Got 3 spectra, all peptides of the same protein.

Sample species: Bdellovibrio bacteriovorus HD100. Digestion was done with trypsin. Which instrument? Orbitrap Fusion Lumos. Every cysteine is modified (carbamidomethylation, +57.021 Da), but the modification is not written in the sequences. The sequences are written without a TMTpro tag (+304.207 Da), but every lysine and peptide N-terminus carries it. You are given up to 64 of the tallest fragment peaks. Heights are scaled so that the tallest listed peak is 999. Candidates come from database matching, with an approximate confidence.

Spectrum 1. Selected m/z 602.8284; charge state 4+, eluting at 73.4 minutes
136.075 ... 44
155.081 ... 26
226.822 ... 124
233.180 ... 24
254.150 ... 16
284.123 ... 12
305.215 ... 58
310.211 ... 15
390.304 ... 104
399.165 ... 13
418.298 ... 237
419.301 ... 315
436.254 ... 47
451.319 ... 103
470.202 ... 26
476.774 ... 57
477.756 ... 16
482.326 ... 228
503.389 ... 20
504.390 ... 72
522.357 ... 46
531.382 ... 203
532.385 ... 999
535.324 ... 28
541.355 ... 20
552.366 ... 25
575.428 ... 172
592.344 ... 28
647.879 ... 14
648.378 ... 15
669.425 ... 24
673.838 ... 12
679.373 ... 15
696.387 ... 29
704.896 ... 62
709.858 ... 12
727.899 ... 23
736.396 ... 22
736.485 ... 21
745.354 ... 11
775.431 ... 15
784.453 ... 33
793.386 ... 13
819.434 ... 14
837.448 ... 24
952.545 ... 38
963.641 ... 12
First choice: MVGSGTYNSEDPLVLPIRR
Match confidence: confident, 99%
Competing matches: -
Peak annotations: 482.326: y8++; 704.896: y12++; 305.215: whole tag; 436.254: b1; 136.075: immonium Y; 696.387: y12-NH3++; 592.344: b3; 535.324: b2; 837.448: b6; 736.396: b5; 736.485: y6-NH3; 541.355: y4; 648.378: y11++ M+1; 679.373: b4; 819.434: b6-H2O; 647.879: y11++; 963.641: y8

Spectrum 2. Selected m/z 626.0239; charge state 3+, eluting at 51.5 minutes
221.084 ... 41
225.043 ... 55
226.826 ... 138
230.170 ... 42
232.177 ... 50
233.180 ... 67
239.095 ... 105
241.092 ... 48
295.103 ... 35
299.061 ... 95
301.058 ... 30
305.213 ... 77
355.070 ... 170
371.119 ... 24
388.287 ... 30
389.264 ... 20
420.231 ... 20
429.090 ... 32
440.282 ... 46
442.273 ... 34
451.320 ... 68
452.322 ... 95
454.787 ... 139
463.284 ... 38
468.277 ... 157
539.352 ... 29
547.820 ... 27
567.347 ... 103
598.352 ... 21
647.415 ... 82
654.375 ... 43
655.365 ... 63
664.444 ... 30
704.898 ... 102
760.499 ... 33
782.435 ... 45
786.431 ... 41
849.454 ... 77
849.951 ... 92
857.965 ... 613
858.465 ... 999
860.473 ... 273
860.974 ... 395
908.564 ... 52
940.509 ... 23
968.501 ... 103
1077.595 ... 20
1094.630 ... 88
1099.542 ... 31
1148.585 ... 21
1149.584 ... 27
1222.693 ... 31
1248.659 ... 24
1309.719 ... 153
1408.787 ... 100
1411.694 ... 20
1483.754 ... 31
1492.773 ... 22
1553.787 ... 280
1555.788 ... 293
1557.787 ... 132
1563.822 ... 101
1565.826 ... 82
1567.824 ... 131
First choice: YVSQGEMIGKR
Match confidence: confident, 99%
Competing matches: -
Peak annotations: 468.277: b1; 1309.719: y9; 454.787: y5++; 968.501: b6; 567.347: b2; 704.898: y10++; 1408.787: y10; 1094.630: y7; 647.415: y3-NH3; 305.213: whole tag; 655.365: y9++; 908.564: y5; 440.282: a1; 782.435: b4; 654.375: b3; 760.499: y4-NH3; 1099.542: b7; 1222.693: y8; 664.444: y3; 539.352: a2; 547.820: y7++; 940.509: a6; 1077.595: y7-NH3; 389.264: y4++

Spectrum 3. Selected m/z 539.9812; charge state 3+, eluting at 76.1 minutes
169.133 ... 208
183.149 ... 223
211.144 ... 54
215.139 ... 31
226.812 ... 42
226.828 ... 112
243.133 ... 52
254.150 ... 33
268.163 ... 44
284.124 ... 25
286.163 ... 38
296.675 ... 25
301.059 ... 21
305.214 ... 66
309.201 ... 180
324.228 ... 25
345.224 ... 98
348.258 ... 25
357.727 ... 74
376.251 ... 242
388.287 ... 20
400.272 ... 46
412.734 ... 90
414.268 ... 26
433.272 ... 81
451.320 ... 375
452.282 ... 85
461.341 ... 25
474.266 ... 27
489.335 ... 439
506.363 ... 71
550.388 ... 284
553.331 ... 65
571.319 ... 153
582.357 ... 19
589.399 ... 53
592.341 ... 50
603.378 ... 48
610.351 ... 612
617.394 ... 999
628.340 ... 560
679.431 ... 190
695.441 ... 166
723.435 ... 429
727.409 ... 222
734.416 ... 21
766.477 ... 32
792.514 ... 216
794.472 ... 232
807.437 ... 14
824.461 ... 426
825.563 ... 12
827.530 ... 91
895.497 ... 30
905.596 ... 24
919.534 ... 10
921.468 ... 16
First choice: FTGLAPVGPEGLR
Match confidence: confident, 99%
Competing matches: -
Peak annotations: 610.351: b3; 628.340: y6; 723.435: b4; 824.461: y8; 794.472: b5; 727.409: y7; 695.441: a4; 571.319: y5; 345.224: y3; 412.734: y8++; 452.282: b1; 305.214: whole tag; 553.331: b2; 592.341: b3-H2O; 268.163: int(APV); 286.163: y5++; 254.150: int(PVG); 766.477: a5; 895.497: y9; 474.266: y4; 284.124: int(GPE); 582.357: a3; 807.437: y8-NH3
Probable co-eluting peptide: AIQPILEVK, charge 3, m/z 540.35; its peaks: 451.320: y1; 489.335: b2; 550.388: y2; 617.394: b3; 679.431: y3; 792.514: y4; 827.530: b5; 905.596: y5

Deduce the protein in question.
Stress response protein (yhbH, Q6MR69).

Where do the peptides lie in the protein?
YVSQGEMIGKR (25-35), FTGLAPVGPEGLR (130-142), MVGSGTYNSEDPLVLPIRR (155-173).

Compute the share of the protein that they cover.
They cover 43 of 365 residues (12%).